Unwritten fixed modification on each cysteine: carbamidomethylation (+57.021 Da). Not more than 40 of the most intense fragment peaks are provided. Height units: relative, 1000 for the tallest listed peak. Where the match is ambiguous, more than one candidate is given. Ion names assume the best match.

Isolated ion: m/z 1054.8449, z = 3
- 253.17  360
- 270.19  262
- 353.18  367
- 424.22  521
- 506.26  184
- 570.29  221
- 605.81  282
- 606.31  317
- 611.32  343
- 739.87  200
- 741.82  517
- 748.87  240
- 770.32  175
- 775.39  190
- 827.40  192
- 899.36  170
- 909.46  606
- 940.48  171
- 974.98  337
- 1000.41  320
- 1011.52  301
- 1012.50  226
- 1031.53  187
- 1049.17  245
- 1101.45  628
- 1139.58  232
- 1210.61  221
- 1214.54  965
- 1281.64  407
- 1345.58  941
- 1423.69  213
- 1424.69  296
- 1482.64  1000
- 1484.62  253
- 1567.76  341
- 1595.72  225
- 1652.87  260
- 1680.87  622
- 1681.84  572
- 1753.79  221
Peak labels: {"1482.64": "y12+", "1214.54": "y10+", "1345.58": "y11+", "1101.45": "y9+", "1680.87": "b16+", "909.46": "b17++", "741.82": "y12++", "1281.64": "b12+", "253.17": "b2-NH3+", "611.32": "b5+", "1567.76": "b15+", "974.98": "b18++", "1000.41": "y8+", "606.31": "b11++ isotope", "1011.52": "b9+", "605.81": "b11++", "270.19": "b2+", "1652.87": "a16+", "1049.17": "parent-NH3+++", "748.87": "b14++", "1139.58": "b10+", "1595.72": "y13+", "1210.61": "b11+", "570.29": "b10++", "1753.79": "y15+", "739.87": "b14-H2O++", "827.40": "b7+", "775.39": "b15-H2O++", "1031.53": "b19++", "506.26": "b9++", "770.32": "y6+", "940.48": "b8+", "899.36": "y7+"}
Likeliest peptide: LRPEDSELAQAAQSAIHMLTTEEYGMDR, confident, 99%
Modified residues: none
Chemical formula: C132H212N38O48S2
Calculated monoisotopic mass: 3161.4758 Da
Bond coverage: 18 of 27
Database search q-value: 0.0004
Source protein: Vitellogenin A (VgA, A0A1L5LBJ0)
Position in protein: 243-270
Residues the ladder does not order: L1-R2, P3-D5, S6-E7, E23-R28

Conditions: Sample details: material: dried whole insect powder. Cleaved with trypsin. For these measurements the instrument was Q Exactive HF.